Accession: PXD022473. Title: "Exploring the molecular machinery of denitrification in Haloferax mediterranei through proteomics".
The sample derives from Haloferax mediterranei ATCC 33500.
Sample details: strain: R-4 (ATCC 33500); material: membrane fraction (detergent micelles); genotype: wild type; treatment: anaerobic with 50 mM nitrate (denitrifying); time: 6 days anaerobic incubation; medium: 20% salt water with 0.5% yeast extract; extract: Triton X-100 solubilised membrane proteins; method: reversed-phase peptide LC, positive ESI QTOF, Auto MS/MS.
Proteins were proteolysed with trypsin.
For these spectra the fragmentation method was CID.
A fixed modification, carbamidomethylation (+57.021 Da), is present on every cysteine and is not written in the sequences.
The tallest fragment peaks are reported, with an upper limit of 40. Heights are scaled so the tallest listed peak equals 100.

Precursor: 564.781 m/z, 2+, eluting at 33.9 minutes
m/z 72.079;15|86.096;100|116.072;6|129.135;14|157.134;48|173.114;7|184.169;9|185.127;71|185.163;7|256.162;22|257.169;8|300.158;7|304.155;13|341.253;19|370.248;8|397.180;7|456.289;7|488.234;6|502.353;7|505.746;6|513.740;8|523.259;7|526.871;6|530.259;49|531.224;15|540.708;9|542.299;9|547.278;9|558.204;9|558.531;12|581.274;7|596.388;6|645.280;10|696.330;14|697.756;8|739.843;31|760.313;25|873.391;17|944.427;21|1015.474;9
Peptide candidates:
#1 LAAIDDPEER (confidence 99%)
PTMs: none
Calculated mass: 1127.5459 Da
Intensity explained: 56%
Bonds covered: 6 of 9
From protein: Acyl-CoA carboxylase subunit beta (HFX_1513, I3R4R0)
Protein's organism: Haloferax mediterranei
Observed mass: 1127.547 Da
Labelled peaks: 86.096 immonium L/I, 157.134 a2, 185.127 b2, 256.162 b3, 530.259 y4, 645.280 y5, 760.313 y6, 873.391 y7, 944.427 y8, 1015.474 y9